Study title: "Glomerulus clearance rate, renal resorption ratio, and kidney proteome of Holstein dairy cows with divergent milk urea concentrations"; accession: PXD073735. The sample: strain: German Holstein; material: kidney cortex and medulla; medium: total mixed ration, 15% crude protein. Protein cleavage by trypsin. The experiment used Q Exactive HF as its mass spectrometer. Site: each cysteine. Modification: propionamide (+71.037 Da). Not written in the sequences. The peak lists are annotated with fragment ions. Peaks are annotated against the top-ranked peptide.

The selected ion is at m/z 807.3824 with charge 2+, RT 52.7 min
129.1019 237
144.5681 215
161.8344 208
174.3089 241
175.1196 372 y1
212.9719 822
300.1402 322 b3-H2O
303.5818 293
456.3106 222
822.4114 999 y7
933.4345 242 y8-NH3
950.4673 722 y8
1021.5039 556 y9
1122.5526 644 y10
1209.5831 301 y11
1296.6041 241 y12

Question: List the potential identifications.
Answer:
1. VSMSSTAQGSNIFER - 99%

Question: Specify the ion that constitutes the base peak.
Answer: Peak m/z 822.4114 -> y7: the last 7 residues (GSNIFER), charge 1+.

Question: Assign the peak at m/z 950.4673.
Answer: The ion y8 accounts for m/z 950.4673: the last 8 residues (QGSNIFER), charge 1+.

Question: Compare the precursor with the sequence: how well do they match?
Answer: Expected m/z 807.3830; deviation -0.8 ppm.